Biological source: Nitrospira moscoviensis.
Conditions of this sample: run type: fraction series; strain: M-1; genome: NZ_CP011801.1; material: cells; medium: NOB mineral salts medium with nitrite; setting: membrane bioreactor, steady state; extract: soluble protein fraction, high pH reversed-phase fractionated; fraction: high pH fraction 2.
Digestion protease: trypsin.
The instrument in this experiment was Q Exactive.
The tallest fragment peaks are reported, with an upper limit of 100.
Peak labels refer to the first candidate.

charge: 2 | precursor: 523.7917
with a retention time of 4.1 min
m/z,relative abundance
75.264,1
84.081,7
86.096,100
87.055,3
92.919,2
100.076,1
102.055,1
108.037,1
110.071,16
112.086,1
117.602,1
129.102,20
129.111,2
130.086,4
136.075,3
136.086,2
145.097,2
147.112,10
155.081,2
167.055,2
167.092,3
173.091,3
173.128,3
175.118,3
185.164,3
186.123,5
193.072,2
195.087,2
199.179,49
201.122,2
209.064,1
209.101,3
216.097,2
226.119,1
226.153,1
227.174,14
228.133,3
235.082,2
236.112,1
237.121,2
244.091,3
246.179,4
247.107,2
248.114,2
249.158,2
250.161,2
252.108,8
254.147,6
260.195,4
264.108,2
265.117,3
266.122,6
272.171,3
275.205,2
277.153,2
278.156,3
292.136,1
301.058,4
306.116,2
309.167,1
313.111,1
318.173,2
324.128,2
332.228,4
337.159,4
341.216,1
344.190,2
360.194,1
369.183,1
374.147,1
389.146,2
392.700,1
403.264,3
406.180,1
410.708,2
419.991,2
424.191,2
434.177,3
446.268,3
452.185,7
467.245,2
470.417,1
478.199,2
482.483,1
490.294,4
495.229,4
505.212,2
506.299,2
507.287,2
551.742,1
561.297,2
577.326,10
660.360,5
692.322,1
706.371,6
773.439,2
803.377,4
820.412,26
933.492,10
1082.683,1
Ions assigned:
mz,ion
147.112,y1
275.205,y2
332.228,y3
403.264,y4
490.294,y5
577.326,y6
706.371,y7
820.412,y8
410.708,y8^2
933.492,y9
467.245,y9^2
227.174,b2
341.216,b3
129.102,y1-H2O
130.086,y1-NH3
803.377,y8-NH3
199.179,a2
186.123,int. GK
216.097,int. SAG
228.133,int. LN
244.091,int. NE
344.190,int. SAGK
84.081,imm. K-NH3
86.096,imm. L/I
87.055,imm. N
102.055,imm. E
Sequence: ILNESSAGKK [near certain, 99%]
Modifications: none; Precursor error: -7.6 ppm; Explained intensity: 62%; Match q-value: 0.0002; Source protein: Putative Outer membrane chaperone Skp (Modular protein) (NITMOv2_3539, A0A0K2GG71); Position in protein: 99-108; Species: Nitrospira moscoviensis; Residues whose order the peaks leave open: none
Further peaks fit a co-eluting peptide: ATVIVDKNGK, 2+, precursor 522.80. Ions: b2 173.091, y3 318.173, y4 446.268, y5 561.297, y6 660.360